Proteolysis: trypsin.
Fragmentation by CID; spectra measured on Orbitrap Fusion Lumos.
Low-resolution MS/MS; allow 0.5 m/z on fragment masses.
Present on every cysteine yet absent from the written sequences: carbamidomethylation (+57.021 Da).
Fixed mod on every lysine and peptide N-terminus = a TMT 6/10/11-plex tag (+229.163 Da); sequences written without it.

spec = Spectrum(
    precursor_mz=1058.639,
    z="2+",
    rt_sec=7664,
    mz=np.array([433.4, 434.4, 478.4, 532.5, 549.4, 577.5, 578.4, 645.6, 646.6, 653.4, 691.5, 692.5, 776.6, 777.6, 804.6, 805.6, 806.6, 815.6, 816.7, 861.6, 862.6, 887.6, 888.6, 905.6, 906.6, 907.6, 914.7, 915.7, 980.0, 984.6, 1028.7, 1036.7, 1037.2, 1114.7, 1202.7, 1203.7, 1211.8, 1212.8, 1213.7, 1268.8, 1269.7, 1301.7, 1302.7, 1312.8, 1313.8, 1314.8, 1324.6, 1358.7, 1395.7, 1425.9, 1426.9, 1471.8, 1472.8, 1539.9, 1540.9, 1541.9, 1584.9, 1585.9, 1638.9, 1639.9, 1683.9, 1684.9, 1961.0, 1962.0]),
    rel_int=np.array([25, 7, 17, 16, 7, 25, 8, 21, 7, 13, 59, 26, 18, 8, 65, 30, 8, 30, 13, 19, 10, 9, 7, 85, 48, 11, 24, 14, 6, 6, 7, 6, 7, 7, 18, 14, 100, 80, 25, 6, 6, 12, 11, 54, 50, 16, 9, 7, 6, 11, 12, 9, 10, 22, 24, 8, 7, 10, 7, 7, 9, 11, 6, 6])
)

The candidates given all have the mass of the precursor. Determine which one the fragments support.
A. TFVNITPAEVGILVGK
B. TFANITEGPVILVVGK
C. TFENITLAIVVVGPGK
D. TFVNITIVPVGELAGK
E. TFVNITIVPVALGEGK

TFVNITPAEVGILVGK, labeled A. b and y ions matched in the spectrum: 22 for A, 8 for B, 5 for C, 14 for D and 14 for E.

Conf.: 99%
Labelled peaks: y2 = 433.4 | y2 isotope = 434.4 | b2 = 478.4 | y3 = 532.5 | a3 = 549.4 | b3 = 577.5 | b3 isotope = 578.4 | y4 = 645.6 | y4 isotope = 646.6 | b4 = 691.5 | b4 isotope = 692.5 | a5 = 776.6 | b5 = 804.6 | b5 isotope = 805.6 | y6 = 815.6 | y6 isotope = 816.7 | b6-18 = 887.6 | b6 = 905.6 | b6 isotope = 906.6 | y7 = 914.7 | y7 isotope = 915.7 | b7-18 = 984.6 | y9 = 1114.7 | b9 = 1202.7 | b9 isotope = 1203.7 | y10 = 1211.8 | y10 isotope = 1212.8 | b10 = 1301.7 | b10 isotope = 1302.7 | y11 = 1312.8 | y11 isotope = 1313.8 | b11 = 1358.7 | y12 = 1425.9 | y12 isotope = 1426.9 | b12 = 1471.8 | b12 isotope = 1472.8 | y13 = 1539.9 | y13 isotope = 1540.9 | b13 = 1584.9 | y14 = 1638.9 | y14 isotope = 1639.9 | b14 = 1683.9 | b14 isotope = 1684.9